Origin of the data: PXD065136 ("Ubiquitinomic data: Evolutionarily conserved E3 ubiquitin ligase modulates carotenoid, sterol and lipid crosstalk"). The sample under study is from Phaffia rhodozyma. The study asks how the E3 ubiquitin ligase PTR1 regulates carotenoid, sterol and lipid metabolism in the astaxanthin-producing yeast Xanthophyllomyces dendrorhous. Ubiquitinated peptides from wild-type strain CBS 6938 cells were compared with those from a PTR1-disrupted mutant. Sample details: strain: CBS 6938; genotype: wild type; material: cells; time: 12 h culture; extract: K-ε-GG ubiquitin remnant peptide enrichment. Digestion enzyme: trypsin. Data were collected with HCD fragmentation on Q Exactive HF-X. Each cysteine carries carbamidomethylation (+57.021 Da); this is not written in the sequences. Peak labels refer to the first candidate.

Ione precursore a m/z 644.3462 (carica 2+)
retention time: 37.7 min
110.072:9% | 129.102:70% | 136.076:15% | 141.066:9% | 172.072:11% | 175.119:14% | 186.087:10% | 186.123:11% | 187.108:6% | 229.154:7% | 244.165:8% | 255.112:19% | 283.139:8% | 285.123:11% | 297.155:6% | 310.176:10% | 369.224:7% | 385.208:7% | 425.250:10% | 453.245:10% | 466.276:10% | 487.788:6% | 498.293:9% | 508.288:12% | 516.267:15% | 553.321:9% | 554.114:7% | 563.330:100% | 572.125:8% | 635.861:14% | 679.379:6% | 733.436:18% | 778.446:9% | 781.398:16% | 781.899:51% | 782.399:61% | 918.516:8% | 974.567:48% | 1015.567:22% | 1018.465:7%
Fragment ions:
b2	172.072
y1	175.119
internal PGQ	283.139
y3	369.224
internal PGQGL	453.245
y4	466.276
y10++	508.288
y5	563.330
y7	733.436
y9	918.516
y10	1015.567
Leading candidate: GNTPGQGLPPPPR (very strong)
Modifications: none
Calculated monoisotopic mass: 1286.6731 Da
Share of listed intensity explained: 32%
Backbone bonds with an ion: 8 of 12
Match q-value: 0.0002
Protein: Protein transport protein SEC31 (A0A0F7SQD3)
Residues: 1202-1214
Neutral mass: 1286.678 Da
Order not shown by the fragments: G1-N2, G5-Q6, G7-L8